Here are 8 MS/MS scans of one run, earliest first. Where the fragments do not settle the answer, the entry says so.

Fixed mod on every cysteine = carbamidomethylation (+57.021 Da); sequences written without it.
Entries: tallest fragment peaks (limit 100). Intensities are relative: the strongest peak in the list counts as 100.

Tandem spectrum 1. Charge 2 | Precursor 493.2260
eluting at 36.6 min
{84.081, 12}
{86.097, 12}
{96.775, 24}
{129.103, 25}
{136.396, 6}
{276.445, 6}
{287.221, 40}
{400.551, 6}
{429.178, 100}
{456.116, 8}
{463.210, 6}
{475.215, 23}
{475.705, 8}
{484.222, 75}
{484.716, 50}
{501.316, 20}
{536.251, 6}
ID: no peptide assigned

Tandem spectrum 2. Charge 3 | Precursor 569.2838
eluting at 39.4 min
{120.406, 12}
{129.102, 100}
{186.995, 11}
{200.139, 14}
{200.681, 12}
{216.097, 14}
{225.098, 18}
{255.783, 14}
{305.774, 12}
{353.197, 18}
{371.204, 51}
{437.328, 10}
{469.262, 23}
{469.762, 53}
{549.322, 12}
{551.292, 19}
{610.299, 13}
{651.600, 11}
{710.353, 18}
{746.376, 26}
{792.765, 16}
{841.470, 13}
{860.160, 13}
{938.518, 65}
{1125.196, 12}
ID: NTASLSTERQDDIQK
How sure: 90%
Modifications: none | Error: +1.0 ppm | Cleavages seen: 4 of 14 | From protein: Flagellar M-ring protein (fliF, P23447) | Position in protein: 382-396 | Stretches of unproven order: N1-T2, S4-L5, S6-R9, Q10-K15
Assignments: y1-H2O at 129.10, b2 at 216.10, y10 2+ at 610.30, y12 2+ at 710.35, y6 at 746.38

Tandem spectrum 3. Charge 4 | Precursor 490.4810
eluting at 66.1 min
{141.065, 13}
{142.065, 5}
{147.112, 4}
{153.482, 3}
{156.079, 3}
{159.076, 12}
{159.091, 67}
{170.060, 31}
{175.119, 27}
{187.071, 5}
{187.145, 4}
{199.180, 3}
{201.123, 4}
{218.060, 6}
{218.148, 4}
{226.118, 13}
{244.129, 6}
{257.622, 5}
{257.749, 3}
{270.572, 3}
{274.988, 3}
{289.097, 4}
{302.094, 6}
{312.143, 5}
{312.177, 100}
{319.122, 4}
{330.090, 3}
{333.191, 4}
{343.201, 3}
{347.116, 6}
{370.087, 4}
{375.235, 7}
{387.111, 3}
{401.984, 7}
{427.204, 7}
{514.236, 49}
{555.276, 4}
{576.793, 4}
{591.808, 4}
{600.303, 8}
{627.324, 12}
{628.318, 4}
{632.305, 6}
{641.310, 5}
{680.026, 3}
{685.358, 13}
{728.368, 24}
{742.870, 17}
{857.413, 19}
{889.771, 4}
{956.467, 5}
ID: unknown

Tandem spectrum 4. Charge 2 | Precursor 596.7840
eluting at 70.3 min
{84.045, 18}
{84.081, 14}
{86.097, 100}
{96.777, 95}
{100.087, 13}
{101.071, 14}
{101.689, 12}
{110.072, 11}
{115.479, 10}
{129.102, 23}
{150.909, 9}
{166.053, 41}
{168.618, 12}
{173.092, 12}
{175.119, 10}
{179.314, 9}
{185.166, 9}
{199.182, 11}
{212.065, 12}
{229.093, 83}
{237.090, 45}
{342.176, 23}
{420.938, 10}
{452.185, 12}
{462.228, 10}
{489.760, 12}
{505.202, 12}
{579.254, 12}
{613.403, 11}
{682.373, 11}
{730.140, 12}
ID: not identified

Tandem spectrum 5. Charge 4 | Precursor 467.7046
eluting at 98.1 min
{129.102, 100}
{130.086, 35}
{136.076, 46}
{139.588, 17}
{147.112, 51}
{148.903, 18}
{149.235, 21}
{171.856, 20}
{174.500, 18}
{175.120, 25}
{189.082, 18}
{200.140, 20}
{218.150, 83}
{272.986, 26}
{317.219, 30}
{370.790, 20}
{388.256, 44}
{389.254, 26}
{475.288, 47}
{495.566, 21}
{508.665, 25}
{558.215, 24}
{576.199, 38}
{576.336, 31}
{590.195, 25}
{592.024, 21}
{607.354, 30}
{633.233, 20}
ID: not identified

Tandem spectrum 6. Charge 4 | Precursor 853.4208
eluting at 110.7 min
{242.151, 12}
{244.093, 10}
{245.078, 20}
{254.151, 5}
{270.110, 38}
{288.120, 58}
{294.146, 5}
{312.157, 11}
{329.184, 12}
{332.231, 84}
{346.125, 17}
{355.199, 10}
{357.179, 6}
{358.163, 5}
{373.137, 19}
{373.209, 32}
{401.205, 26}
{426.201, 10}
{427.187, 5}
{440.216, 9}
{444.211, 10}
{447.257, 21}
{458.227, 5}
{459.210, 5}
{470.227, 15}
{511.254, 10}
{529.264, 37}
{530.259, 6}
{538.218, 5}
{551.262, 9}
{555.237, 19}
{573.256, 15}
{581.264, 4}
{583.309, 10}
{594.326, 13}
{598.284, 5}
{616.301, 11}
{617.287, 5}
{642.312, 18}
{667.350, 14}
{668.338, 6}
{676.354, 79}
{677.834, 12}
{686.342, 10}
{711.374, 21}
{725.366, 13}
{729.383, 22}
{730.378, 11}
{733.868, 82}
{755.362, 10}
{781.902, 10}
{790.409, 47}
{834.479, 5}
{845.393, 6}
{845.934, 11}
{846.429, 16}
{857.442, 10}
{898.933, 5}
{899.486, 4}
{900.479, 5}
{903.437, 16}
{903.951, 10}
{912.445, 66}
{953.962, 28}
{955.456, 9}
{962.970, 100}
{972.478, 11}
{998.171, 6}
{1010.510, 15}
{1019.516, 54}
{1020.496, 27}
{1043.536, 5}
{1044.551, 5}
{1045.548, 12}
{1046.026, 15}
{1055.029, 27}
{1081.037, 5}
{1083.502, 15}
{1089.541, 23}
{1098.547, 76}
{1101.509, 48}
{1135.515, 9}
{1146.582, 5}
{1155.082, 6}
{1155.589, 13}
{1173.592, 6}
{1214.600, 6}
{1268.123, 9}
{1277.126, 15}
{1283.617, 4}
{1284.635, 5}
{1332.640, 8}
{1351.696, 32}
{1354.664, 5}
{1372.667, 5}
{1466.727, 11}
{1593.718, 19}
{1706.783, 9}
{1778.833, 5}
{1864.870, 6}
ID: not identified

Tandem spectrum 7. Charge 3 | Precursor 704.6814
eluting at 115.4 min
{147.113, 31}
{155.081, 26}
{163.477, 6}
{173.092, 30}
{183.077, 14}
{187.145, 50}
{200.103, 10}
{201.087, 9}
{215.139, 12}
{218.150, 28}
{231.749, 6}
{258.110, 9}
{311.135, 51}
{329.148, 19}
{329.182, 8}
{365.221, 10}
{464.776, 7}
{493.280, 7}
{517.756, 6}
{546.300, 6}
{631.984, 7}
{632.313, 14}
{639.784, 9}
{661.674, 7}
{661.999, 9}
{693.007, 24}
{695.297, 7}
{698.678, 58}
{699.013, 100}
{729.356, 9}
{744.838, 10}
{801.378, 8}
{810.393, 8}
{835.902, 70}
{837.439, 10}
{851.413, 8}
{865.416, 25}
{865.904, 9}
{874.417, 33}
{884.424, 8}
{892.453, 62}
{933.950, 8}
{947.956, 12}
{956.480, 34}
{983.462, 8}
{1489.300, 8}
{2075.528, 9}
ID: unassigned

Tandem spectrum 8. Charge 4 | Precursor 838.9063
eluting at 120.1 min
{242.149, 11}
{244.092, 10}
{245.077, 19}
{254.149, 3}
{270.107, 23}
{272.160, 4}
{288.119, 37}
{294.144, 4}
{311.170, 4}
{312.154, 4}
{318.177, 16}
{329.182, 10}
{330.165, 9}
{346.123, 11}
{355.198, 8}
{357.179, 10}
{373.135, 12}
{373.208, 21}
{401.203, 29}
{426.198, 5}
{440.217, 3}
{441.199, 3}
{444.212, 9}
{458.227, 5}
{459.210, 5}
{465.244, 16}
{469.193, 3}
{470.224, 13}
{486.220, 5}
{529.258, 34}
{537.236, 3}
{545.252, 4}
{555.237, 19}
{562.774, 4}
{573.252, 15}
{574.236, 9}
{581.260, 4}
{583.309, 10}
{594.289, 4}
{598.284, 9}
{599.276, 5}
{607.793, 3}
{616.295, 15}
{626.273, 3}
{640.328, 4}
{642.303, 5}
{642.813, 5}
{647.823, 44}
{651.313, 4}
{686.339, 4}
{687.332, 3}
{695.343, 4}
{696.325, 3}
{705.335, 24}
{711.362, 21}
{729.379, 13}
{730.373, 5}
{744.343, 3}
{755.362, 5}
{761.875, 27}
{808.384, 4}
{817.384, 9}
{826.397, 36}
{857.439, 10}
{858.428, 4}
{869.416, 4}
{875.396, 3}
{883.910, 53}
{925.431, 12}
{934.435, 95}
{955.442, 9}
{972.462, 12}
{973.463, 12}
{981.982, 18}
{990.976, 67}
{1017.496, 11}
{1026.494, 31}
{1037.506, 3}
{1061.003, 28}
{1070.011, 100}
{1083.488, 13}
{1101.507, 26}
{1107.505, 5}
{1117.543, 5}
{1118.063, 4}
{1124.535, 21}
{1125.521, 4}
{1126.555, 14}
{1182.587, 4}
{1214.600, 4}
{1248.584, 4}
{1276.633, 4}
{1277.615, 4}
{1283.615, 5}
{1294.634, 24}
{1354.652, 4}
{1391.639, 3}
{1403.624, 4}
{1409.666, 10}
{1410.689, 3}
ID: no confident match

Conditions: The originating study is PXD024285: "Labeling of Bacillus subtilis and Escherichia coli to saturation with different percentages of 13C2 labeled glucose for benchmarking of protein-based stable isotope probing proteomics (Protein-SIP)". Organisms in this study: Escherichia coli and Bacillus subtilis subsp. subtilis 6051-HGW. Benchmark for protein-based stable isotope probing: Escherichia coli and Bacillus subtilis pure cultures were grown to saturation labeling with glucose in which 0 to 10% was replaced by single-carbon labeled 13C2 glucose (eight levels, triplicate cultures). Proteomes were measured to test algorithms estimating 13C content of peptides. Cell pellets lysed in SDS/DTT buffer at 95 °C, FASP tryptic digestion; 400-800 ng peptides on C18 precolumn and 50 cm PepMap C18 column, 140 min gradient, Q Exactive Plus, MS1 resolution 70,000, data-dependent MS/MS. The sample: strain: ATCC 6051; material: cells; medium: Bacillus minimal medium with glucose; treatment: glucose-2-13C labeling; dose: 0% 13C2 glucose (natural abundance). Cleaved with trypsin. Mass spectrometer: Q Exactive Plus. Fragmentation method: HCD.